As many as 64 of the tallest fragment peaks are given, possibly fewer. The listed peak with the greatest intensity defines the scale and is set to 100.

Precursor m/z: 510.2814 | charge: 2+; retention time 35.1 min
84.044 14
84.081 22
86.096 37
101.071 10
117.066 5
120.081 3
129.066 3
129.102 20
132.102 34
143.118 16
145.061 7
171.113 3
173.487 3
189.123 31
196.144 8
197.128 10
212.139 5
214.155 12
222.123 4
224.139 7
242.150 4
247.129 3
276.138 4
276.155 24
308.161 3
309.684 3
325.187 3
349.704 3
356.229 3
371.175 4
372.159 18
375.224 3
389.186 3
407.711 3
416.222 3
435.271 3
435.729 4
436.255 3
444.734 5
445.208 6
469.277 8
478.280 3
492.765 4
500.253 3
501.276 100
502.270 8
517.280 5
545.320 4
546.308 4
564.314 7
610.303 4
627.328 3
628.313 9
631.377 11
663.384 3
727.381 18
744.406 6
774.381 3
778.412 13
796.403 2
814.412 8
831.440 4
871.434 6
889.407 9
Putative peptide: QLM(ox)KQVSGL
Reliability: near certain, 99%
Precursor error: +0.1 ppm; Share of listed intensity explained: 75%; Bonds covered: 7 of 8; Protein match: Eukaryotic translation initiation factor 4 gamma 3 (EIF4G3, O43432)
Assignments:
immonium Q-NH3: 84.044
immonium K-NH3: 84.081
immonium L/I: 86.096
a1+: 101.071
int SG-CO: 117.066
y1+: 132.102
int SG: 145.061
y2-H2O+: 171.113
y2+: 189.123
a2+: 214.155
b2-H2O+: 224.139
b2+: 242.150
int M(ox)K: 276.138
y3+: 276.155
b3-CH4SO+: 325.187
int KQV: 356.229
b3-H2O+: 371.175
b3-NH3+: 372.159
y4+: 375.224
b3+: 389.186
b7-NH3++: 407.711
b7++: 416.222
b8-H2O++: 435.729
b8++: 444.734
precursor-CH4SO++: 478.280
b4-NH3+: 500.253
precursor-H2O++: 501.276
b4+: 517.280
b5-H2O+: 627.328
b5-NH3+: 628.313
y6+: 631.377
b6-NH3+: 727.381
b6+: 744.406
y7+: 778.412
b7-NH3+: 814.412
b7+: 831.440
b8-NH3+: 871.434

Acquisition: Organism(s): Homo sapiens. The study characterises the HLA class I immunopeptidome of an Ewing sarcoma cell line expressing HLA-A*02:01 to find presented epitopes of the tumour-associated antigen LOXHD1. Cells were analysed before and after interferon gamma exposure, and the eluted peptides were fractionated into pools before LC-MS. The sample: run type: fraction series; strain: SK-N-MC expressing HLA-A*02:01; material: cells; health: Ewing sarcoma; treatment: interferon gamma; dose: 100 IU/mL; time: 24 h; extract: HLA class I peptides (bb7.2 immunoprecipitation); fraction: 8. There was no protease digestion in this experiment. Measured on Orbitrap Fusion (HCD).